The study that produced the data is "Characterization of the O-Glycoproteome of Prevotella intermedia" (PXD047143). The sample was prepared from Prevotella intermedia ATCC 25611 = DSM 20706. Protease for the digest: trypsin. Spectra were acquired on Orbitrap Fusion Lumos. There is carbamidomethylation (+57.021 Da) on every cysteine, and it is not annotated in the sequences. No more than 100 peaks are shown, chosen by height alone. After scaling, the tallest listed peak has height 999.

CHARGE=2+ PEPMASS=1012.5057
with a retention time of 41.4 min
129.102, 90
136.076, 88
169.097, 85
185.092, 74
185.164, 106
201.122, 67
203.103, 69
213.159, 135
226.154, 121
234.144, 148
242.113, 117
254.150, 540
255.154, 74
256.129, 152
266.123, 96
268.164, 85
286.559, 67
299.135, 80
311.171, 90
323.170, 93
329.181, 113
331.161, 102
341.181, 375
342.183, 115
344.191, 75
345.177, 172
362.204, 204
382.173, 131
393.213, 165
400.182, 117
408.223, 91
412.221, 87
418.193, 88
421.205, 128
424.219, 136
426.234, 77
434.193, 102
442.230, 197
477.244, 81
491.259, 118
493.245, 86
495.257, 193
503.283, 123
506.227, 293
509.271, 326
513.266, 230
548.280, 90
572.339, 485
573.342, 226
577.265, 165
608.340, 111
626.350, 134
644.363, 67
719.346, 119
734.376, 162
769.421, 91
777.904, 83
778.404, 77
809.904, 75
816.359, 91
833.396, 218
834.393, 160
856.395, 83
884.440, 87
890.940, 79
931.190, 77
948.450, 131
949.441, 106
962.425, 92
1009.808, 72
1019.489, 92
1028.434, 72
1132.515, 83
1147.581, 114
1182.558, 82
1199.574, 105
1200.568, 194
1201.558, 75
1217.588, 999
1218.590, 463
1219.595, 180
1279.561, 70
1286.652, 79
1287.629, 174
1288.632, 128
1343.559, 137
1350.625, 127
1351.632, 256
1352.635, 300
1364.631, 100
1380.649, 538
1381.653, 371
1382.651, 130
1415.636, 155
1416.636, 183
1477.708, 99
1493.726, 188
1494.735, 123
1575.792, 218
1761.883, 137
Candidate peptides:
1. TTGASIIYPTSVNGNWNTK, probability 99%
Molecular formula: C89H138N24O30
Theoretical neutral mass: 2023.0011 Da
Precursor mass error: -2.1 ppm
Explained intensity: 38%
Bonds covered: 11 of 18
Measured neutral mass: 2022.997 Da
Order taken from the database: G3-A4, P9-T10, S11-V12, G14-N15, N17-K19
Fragment ions: {"129.102": "y1-18", "136.076": "Imm-Y", "185.092": "b2-18", "203.103": "b2", "242.113": "b3-18", "329.181": "int. GASI", "331.161": "b4", "344.191": "y3-18", "345.177": "y3-17", "362.204": "y3", "400.182": "b5-18", "418.193": "b5", "513.266": "b6-18", "548.280": "y4", "626.350": "b7-18", "644.363": "b7", "719.346": "y6", "816.359": "y7-17", "833.396": "y7", "834.393": "y7 iso1", "1019.489": "y9", "1199.574": "y11-18", "1200.568": "y11-17", "1217.588": "y11", "1218.590": "y11 iso1", "1219.595": "y11 iso2", "1380.649": "y12", "1381.653": "y12 iso1", "1382.651": "y12 iso2", "1493.726": "y13", "1494.735": "y13 iso1"}